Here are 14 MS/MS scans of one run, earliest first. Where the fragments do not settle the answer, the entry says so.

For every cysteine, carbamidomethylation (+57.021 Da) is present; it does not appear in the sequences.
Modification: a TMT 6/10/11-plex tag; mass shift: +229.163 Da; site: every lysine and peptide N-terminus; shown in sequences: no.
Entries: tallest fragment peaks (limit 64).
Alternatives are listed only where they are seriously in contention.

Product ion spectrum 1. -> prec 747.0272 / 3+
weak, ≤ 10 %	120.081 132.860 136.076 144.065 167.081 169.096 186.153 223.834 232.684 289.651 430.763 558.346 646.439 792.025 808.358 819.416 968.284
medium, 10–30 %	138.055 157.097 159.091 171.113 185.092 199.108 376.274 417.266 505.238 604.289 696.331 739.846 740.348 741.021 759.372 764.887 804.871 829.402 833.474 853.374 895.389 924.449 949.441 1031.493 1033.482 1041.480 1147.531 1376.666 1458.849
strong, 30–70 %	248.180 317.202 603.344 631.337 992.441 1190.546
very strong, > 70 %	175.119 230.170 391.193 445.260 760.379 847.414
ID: SQWESPSPTPSYRDSER selected as M+1
Conf.: 99%
Intensity explained: 75%
Protein match: Pre-mRNA-splicing factor ATP-dependent RNA helicase PRP16 (DHX38, Q92620)
Taxon: Homo sapiens
Annotation: 175.119 is y1; 391.193 is y3; 760.379 is b4; 847.414 is b5; 230.170 is tag ion; 445.260 is b2; 992.441 is y8-NH3; 631.337 is b3; 603.344 is a3; 317.202 is b1; 1190.546 is y10-NH3; 696.331 is y12^2+; 740.348 is y13^2+ M+1; 1031.493 is b7; 604.289 is y10^2+; 829.402 is b5-H2O; 505.238 is y8^2+; 185.092 is int(SP); 739.846 is y13^2+; 895.389 is y7-NH3; 171.113 is int(PT-CO); 157.097 is int(SP-CO); 199.108 is int(PT); 924.449 is b14^2+; 741.021 is prec-NH3^3+; 159.091 is immonium W; 417.266 is a2; 819.416 is a5; 808.358 is y6-NH3; 167.081 is int(SP-H2O); 136.076 is immonium Y

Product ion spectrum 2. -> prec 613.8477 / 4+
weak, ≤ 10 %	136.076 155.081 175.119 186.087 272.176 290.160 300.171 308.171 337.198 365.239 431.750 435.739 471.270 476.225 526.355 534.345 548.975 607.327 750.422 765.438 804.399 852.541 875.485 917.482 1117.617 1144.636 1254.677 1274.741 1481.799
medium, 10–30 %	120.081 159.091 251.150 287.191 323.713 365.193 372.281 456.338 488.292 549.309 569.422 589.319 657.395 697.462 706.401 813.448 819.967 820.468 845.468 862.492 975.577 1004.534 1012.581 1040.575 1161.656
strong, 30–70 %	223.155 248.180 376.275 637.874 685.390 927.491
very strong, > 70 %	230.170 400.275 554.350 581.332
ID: GLPGMQGGLHIWISENRK selected as M+1
Conf.: 99%
Intensity explained: 78%
Protein match: Villin-like protein (VILL, O15195)
Taxon: Homo sapiens
Annotation: 554.350 is b4; 400.275 is b2; 230.170 is tag ion; 581.332 is y7^2+; 637.874 is y8^2+; 376.275 is y1; 685.390 is b5; 927.491 is b8; 223.155 is int(LH-CO); 323.713 is y3^2+; 372.281 is a2; 706.401 is y9^2+; 657.395 is a5; 287.191 is b1; 1161.656 is y7; 820.468 is y12^2+ M+1; 251.150 is int(LH); 1040.575 is b9; 819.967 is y12^2+; 488.292 is y6^2+; 589.319 is b10^2+; 975.577 is y6; 1012.581 is a9; 845.468 is y5-NH3; 862.492 is y5; 365.193 is int(GGLH); 813.448 is b6; 159.091 is immonium W; 272.176 is int(IW-CO); 471.270 is y9^3+; 431.750 is y5^2+; 526.355 is a4; 875.485 is y13-NH3^2+; 1144.636 is y7-NH3; 300.171 is int(IW); 308.171 is int(GLH); 155.081 is int(PG); 186.087 is int(QG); 1274.741 is y8

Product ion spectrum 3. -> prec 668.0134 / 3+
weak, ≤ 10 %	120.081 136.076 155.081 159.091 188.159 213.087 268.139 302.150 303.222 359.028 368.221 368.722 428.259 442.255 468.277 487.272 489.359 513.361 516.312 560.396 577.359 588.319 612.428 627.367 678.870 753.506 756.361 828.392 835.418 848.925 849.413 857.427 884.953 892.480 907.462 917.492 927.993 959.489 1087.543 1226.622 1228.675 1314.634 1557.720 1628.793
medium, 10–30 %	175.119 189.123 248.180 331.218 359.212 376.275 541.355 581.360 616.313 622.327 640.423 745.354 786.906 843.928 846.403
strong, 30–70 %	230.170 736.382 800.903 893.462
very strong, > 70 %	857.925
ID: EQEETIQRIDENVLG
Conf.: 99%
Intensity explained: 51%
Protein match: Syntaxin-5 (STX5, Q13190)
Taxon: Homo sapiens
Annotation: 857.925 is b12^2+; 736.382 is b10^2+; 800.903 is b11^2+; 230.170 is tag ion; 331.218 is a1; 189.123 is y2; 745.354 is b4; 846.403 is b5; 616.313 is b3; 359.212 is b1; 622.327 is b8^2+; 959.489 is b6; 487.272 is b2; 849.413 is b12-NH3^2+; 828.392 is b5-H2O; 1087.543 is b7; 907.462 is b13^2+; 678.870 is b9^2+; 1226.622 is b8-NH3; 588.319 is a3; 848.925 is b12-H2O^2+

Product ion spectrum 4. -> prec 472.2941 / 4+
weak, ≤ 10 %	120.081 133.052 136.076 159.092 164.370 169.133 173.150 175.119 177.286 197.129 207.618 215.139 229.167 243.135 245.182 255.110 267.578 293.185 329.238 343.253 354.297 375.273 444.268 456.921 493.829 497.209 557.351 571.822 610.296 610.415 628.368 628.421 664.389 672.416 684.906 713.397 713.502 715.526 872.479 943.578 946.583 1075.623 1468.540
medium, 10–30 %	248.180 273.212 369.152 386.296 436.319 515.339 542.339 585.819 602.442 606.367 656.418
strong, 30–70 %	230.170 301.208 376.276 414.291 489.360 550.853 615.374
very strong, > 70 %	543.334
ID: ALELENDRLLLK selected as M+1
Conf.: 99%
Intensity explained: 82%
Protein match: Lamin-B2 (LMNB2, Q03252)
Taxon: Homo sapiens
Annotation: 543.334 is b3; 376.276 is y1; 414.291 is b2; 301.208 is b1; 230.170 is tag ion; 550.853 is y7^2+; 489.360 is y2; 615.374 is y8^2+; 656.418 is b4; 585.819 is b8^2+; 515.339 is a3; 606.367 is y8-H2O^2+; 273.212 is a1; 436.319 is y5^2+; 386.296 is a2; 602.442 is y3; 542.339 is y7-NH3^2+; 715.526 is y4; 628.421 is a4; 245.182 is y2^2+; 215.139 is int(LE-CO); 493.829 is y6^2+; 243.135 is int(LE)

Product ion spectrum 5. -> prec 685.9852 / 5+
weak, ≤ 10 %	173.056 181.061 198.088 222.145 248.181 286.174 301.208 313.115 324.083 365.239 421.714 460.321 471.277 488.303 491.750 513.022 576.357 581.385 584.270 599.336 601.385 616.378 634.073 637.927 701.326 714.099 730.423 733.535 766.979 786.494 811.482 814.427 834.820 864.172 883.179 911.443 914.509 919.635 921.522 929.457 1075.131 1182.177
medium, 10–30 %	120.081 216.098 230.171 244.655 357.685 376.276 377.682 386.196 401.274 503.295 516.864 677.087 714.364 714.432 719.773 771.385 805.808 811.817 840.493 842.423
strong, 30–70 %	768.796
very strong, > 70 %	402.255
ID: AM(ox)SQDGASQFQEVIRQELELSVKK selected as M+1
Conf.: 85%
Intensity explained: 48%
Protein match: UTP--glucose-1-phosphate uridylyltransferase (UGP2, Q16851)
Taxon: Homo sapiens
Annotation: 768.796 is y15^3+; 230.171 is tag ion; 719.773 is y14^3+; 840.493 is y17^3+; 771.385 is b6-CH4SO; 516.864 is y5^2+; 376.276 is y1; 811.817 is y16^3+ M+1; 120.081 is immonium F; 677.087 is y13^3+; 842.423 is b7-CH4SO; 714.364 is b5-CH4SO; 216.098 is int(GAS); 811.482 is y16^3+; 460.321 is y4^2+; 921.522 is y20^3+; 599.336 is b4-CH4SO; 637.927 is y7^2+; 301.208 is b1; 198.088 is int(GAS-H2O); 634.073 is y12^3+; 581.385 is y6^2+; 883.179 is y19^3+; 919.635 is y4; 929.457 is b8-CH4SO; 471.277 is b3-CH4SO; 864.172 is y18^3+; 733.535 is y2

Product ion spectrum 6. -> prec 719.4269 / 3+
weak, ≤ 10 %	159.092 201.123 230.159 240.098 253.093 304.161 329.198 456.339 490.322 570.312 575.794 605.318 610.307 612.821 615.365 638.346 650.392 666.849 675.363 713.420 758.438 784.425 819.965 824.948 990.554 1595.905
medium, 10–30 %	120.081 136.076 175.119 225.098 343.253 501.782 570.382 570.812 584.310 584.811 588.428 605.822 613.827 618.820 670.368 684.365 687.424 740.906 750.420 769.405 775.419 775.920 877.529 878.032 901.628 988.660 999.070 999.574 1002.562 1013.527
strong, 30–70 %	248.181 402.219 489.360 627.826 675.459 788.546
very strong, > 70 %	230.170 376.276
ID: GDVREPFHSILSVLK selected as M+1
Conf.: 99%
Intensity explained: 66%
Protein match: NAD(P)H-hydrate epimerase (NAXE, Q8NCW5)
Taxon: Homo sapiens
Annotation: 230.170 is tag ion; 376.276 is y1; 675.459 is y4; 402.219 is b2; 627.826 is b9^2+; 489.360 is y2; 788.546 is y5; 740.906 is b11^2+; 878.032 is y13^2+ M+1; 588.428 is y3; 684.365 is b10^2+; 775.920 is b12-H2O^2+ M+1; 769.405 is b5-NH3; 120.081 is immonium F; 618.820 is b9-H2O^2+; 775.419 is b12-H2O^2+; 584.811 is b8^2+ M+1; 584.310 is b8^2+; 877.529 is y13^2+; 988.660 is y7; 1013.527 is b7-NH3; 225.098 is int(HS); 901.628 is y6; 329.198 is b4^2+; 784.425 is b12^2+; 824.948 is b13-H2O^2+; 201.123 is int(SI); 713.420 is prec-NH3^3+; 575.794 is b8-NH3^2+; 675.363 is b10-H2O^2+

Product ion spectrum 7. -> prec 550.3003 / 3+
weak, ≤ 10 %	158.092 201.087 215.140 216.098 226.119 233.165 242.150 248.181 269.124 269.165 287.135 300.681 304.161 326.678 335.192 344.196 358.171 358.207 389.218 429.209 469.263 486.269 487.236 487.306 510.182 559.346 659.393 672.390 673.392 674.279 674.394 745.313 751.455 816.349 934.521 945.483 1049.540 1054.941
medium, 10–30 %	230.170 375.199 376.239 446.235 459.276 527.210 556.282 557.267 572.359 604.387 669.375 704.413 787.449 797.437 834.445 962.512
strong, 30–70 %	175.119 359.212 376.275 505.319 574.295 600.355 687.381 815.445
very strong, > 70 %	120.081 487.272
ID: EQISQFLQAAER
Conf.: 99%
Intensity explained: 76%
Protein match: Transgelin-2 (TAGLN2, P37802)
Taxon: Homo sapiens
Annotation: 487.272 is b2; 120.081 is immonium F; 687.381 is b4; 815.445 is b5; 574.295 is y5; 600.355 is b3; 175.119 is y1; 359.212 is b1; 446.235 is y4; 834.445 is y7; 669.375 is b4-H2O; 962.512 is b6; 230.170 is tag ion; 557.267 is y5-NH3; 797.437 is b5-H2O; 375.199 is y3; 572.359 is a3; 459.276 is a2; 556.282 is y5-H2O; 787.449 is a5; 945.483 is b6-NH3; 158.092 is y1-NH3; 934.521 is a6; 242.150 is int(QI); 429.209 is y4-NH3; 216.098 is int(SQ); 469.263 is b2-H2O; 287.135 is y2-NH3; 659.393 is a4; 389.218 is int(QFL); 201.087 is int(AE); 304.161 is y2; 358.171 is y3-NH3; 344.196 is y6^2+; 1049.540 is y9; 335.192 is y6-H2O^2+

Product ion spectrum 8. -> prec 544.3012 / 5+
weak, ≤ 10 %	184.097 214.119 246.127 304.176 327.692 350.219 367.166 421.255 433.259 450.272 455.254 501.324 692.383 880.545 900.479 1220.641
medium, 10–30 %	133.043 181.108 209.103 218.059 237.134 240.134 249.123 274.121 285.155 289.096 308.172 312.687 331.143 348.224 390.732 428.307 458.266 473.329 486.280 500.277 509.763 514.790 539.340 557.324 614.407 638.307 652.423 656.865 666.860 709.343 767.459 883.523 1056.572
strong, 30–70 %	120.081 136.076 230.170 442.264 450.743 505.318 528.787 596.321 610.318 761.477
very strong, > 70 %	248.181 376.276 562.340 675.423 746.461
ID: FEHSLGVGYLAGCLVHALGEK selected as M+2
Conf.: 99%
Intensity explained: 67%
Protein match: Deoxynucleoside triphosphate triphosphohydrolase SAMHD1 (SAMHD1, Q9Y3Z3)
Taxon: Homo sapiens
Annotation: 562.340 is y3; 376.276 is y1; 675.423 is y4; 746.461 is y5; 136.076 is immonium Y; 528.787 is b8^2+; 230.170 is tag ion; 610.318 is b9^2+; 120.081 is immonium F; 442.264 is y6^2+; 450.743 is b6^2+; 505.318 is y2; 883.523 is y6; 218.059 is int(GC); 209.103 is int(HA); 539.340 is y8-H2O^2+; 500.277 is b7^2+; 289.096 is int(AGC); 237.134 is int(VH); 1056.572 is b8; 331.143 is int(GCL); 274.121 is int(CL); 656.865 is y10^2+; 308.172 is int(VHA); 666.860 is b10^2+; 133.043 is immonium C(cam); 181.108 is int(HA-CO); 692.383 is y11^2+; 350.219 is int(LVH); 900.479 is b6; 214.119 is int(GVG); 421.255 is int(LVHA); 433.259 is y6-H2O^2+; 246.127 is int(CL-CO)

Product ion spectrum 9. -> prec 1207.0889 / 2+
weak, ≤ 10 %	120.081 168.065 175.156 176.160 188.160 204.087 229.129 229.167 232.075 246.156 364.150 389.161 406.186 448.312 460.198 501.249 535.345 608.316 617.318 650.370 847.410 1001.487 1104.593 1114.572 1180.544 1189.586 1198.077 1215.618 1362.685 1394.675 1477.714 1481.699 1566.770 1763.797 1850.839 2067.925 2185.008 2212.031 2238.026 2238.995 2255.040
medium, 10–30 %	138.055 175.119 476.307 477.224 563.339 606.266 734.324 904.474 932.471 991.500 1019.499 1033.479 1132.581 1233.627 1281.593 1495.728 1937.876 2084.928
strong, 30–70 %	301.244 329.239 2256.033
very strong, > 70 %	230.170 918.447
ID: VFSSN(-nh3)GQSITFDAIQEACAR
Conf.: 40%
Not ruled out: VFSSNGQ(-nh3)SITFDAIQEACAR [30%]
Annotation (top candidate): 230.170 is tag ion; 918.447 is y8; 329.239 is b1; 301.244 is a1; 477.224 is y4; 476.307 is b2; 1019.499 is b8; 1495.728 is b12; 1281.593 is y11; 932.471 is b7; 2084.928 is y19; 175.119 is y1; 734.324 is y6; 563.339 is b3; 1132.581 is b9; 991.500 is a8; 1937.876 is y18; 1033.479 is y9; 904.474 is a7; 606.266 is y5; 1233.627 is b10; 1850.839 is y17; 1001.487 is b8-H2O; 847.410 is y7; 1394.675 is y12; 650.370 is b4; 364.150 is int(TFD); 448.312 is a2; 1114.572 is b9-H2O; 389.161 is y3-NH3; 406.186 is y3; 232.075 is int(AC); 460.198 is y4-NH3; 1198.077 is prec-H2O^2+; 1180.544 is y10; 1566.770 is b13; 535.345 is a3; 229.129 is y2-NH3; 1104.593 is a9; 120.081 is immonium F; 1477.714 is b12-H2O; 1481.699 is y13; 2067.925 is y19-NH3; 1763.797 is y16; 1215.618 is b10-H2O; 1362.685 is b11-H2O; 246.156 is y2

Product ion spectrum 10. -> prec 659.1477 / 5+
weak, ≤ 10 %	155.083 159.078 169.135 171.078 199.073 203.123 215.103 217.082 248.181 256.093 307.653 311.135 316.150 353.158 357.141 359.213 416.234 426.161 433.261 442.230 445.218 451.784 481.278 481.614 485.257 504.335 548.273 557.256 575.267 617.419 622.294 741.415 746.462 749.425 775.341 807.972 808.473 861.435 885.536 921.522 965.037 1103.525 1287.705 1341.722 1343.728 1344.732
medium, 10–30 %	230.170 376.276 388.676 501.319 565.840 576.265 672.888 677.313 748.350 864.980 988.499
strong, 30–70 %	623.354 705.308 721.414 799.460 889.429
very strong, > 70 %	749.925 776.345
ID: EGCEAIVDTGTSLMVGPVDEVRELQK selected as M+1
Conf.: 99%
Intensity explained: 84%
Protein match: Cathepsin D (CTSD, P07339)
Taxon: Homo sapiens
Annotation: 776.345 is b5; 749.925 is y11^2+; 705.308 is b4; 721.414 is y10^2+; 889.429 is b6; 799.460 is y12^2+; 623.354 is y8^2+; 565.840 is y7^2+; 864.980 is y13^2+; 576.265 is b3; 672.888 is y9^2+; 501.319 is y6^2+; 230.170 is tag ion; 988.499 is b7; 376.276 is y1; 677.313 is a4; 748.350 is a5; 921.522 is y14^2+; 965.037 is y15^2+; 416.234 is b2; 1103.525 is b8; 617.419 is y3; 504.335 is y2; 155.083 is int(GP); 861.435 is a6; 746.462 is y4; 481.614 is y10^3+ M+1; 481.278 is y10^3+; 217.082 is int(DT); 451.784 is y5^2+; 548.273 is a3; 199.073 is int(DT-H2O); 741.415 is y11-NH3^2+; 359.213 is b1; 885.536 is y5-NH3; 215.103 is int(VD); 159.078 is int(TG); 316.150 is int(VDT)

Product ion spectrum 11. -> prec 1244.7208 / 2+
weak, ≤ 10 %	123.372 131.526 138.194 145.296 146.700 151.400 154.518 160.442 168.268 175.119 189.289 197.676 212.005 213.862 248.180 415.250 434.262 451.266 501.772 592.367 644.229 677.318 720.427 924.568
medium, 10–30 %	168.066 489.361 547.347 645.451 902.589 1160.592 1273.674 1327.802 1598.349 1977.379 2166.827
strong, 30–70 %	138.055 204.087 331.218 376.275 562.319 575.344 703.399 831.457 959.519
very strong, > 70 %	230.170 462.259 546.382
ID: TMIQQQGGSIVNVGSIVGLK selected as M+1
Conf.: 98%
Intensity explained: 63%
Protein match: 3-oxoacyl-[acyl-carrier-protein] reductase (CBR4, Q8N4T8)
Taxon: Homo sapiens
Annotation: 230.170 is tag ion; 546.382 is y3; 462.259 is b2; 376.275 is y1; 575.344 is b3; 331.218 is b1; 703.399 is b4; 959.519 is b6; 831.457 is b5; 547.347 is a3; 645.451 is y4; 1160.592 is b9; 902.589 is y7; 1273.674 is b10; 489.361 is y2; 434.262 is a2

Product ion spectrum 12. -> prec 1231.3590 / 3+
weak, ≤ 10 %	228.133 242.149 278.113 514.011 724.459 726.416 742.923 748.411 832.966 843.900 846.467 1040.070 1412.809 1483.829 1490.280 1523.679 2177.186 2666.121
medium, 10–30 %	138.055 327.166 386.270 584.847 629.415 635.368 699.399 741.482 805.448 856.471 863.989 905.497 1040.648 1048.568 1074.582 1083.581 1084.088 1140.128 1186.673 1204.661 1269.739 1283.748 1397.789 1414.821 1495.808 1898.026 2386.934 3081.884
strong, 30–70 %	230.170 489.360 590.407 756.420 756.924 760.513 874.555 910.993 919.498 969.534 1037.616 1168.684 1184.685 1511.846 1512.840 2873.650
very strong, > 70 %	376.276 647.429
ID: RLLEQGLETQNPTQVGTALQVFYNLGTLK selected as M+2
Conf.: 50%
Not ruled out: RLLEQGLETQN(deam)PTQVGTALQVFYNLGTLK selected as M+1 [35%]; RLLEQGLETQNPTQVGTALQ(deam)VFYNLGTLK selected as M+1 [5%]; RLLEQGLETQNPTQ(deam)VGTALQVFYNLGTLK selected as M+1 [5%]
Protein match: Conserved oligomeric Golgi complex subunit 5 (COG5, Q9UP83)
Taxon: Homo sapiens
Annotation (top candidate): 647.429 is y4; 376.276 is y1; 756.924 is b11^2+ M+1; 874.555 is y6; 1512.840 is b11 M+1; 1184.685 is y8; 760.513 is y5; 1511.846 is b11; 489.360 is y2; 230.170 is tag ion; 1037.616 is y7; 919.498 is b14^2+; 910.993 is b14-NH3^2+; 756.420 is b11^2+; 1168.684 is b8; 590.407 is y3; 741.482 is b4; 1084.088 is b18^2+ M+1; 1283.748 is y9; 1397.789 is b10; 584.847 is b8^2+; 327.166 is int(PTQ); 699.399 is b10^2+; 1074.582 is b18-H2O^2+; 386.270 is b1; 635.368 is b9^2+; 1140.128 is b19^2+; 629.415 is y4-H2O; 1269.739 is b9; 1083.581 is b18^2+; 724.459 is b4-NH3; 242.149 is int(LQ); 228.133 is int(QV); 846.467 is b13-H2O^2+; 278.113 is int(YN)

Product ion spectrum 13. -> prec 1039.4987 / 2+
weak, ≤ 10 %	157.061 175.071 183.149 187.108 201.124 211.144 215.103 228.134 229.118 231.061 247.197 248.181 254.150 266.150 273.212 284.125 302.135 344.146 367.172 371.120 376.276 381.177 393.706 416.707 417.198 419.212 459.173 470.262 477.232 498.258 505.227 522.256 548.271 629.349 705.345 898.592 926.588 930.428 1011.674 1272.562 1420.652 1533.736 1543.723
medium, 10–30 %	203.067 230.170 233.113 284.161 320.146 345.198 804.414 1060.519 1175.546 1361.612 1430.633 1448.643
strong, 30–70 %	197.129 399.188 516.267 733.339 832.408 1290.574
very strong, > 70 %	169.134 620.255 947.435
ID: DCDLVDLDDASLPVSDV selected as M+1
Conf.: 99%
Intensity explained: 92%
Protein match: Pleckstrin homology domain-containing family A member 1 (PLEKHA1, Q9HB21)
Taxon: Homo sapiens
Annotation: 169.134 is int(PV-CO); 620.255 is b3; 947.435 is b6; 733.339 is b4; 832.408 is b5; 197.129 is int(PV); 516.267 is y5; 1290.574 is b9; 399.188 is int(PVSD); 1430.633 is b11-H2O; 284.161 is int(PVS); 1175.546 is b8; 203.067 is int(SD); 230.170 is tag ion; 320.146 is y3; 345.198 is b1; 1060.519 is b7; 1448.643 is b11; 804.414 is a5; 233.113 is y2; 1361.612 is b10; 229.118 is int(DL); 201.124 is int(SL); 344.146 is int(DLD); 459.173 is int(DLDD); 505.227 is b2; 302.135 is y3-H2O; 187.108 is int(VS); 498.258 is y5-H2O; 211.144 is int(LP); 175.071 is int(SD-CO); 705.345 is a4; 215.103 is y2-H2O; 629.349 is y6; 1420.652 is a11; 1543.723 is b12-H2O; 477.232 is a2; 183.149 is int(LP-CO); 266.150 is int(PVS-H2O); 1272.562 is b9-H2O; 231.061 is int(DD); 419.212 is y4

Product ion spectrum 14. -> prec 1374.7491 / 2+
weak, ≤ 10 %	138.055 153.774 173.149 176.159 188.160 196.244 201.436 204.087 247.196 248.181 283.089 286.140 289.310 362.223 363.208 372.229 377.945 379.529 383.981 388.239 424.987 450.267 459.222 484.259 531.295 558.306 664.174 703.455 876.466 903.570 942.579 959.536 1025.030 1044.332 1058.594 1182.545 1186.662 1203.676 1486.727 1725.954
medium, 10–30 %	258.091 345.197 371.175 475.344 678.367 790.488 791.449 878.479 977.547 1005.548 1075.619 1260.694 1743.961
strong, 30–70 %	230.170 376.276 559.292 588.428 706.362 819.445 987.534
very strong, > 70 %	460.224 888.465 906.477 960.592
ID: DDVFLSVPCILGQN(deam)GISDLVK
Conf.: 99%
Intensity explained: 93%
Protein match: L-lactate dehydrogenase A chain (LDHA, P00338)
Taxon: Homo sapiens
Annotation: 460.224 is b2; 906.477 is b6; 960.592 is y7; 888.465 is b6-H2O; 706.362 is b4; 559.292 is b3; 819.445 is b5; 376.276 is y1; 230.170 is tag ion; 987.534 is b7-H2O; 588.428 is y3; 475.344 is y2; 1005.548 is b7; 1075.619 is y8; 678.367 is a4; 791.449 is a5; 258.091 is int(PC); 371.175 is int(PCI); 345.197 is b1; 1743.961 is y14; 790.488 is y5; 1260.694 is y10; 878.479 is a6; 977.547 is a7; 703.455 is y4; 531.295 is a3; 484.259 is int(PCIL); 942.579 is y7-H2O; 903.570 is y6; 1725.954 is y14-H2O; 1203.676 is y9; 1186.662 is y9-NH3; 1058.594 is y8-NH3; 286.140 is int(N(deam)GI)

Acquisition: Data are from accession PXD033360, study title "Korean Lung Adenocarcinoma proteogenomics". Sample species: Homo sapiens. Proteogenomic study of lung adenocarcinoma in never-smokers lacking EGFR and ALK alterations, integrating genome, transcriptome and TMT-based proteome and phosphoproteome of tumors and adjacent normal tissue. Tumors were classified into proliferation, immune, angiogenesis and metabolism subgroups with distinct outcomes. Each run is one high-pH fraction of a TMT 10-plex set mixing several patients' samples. The peptides come from proteins digested with trypsin. Recorded with HCD fragmentation (instrument: Q Exactive).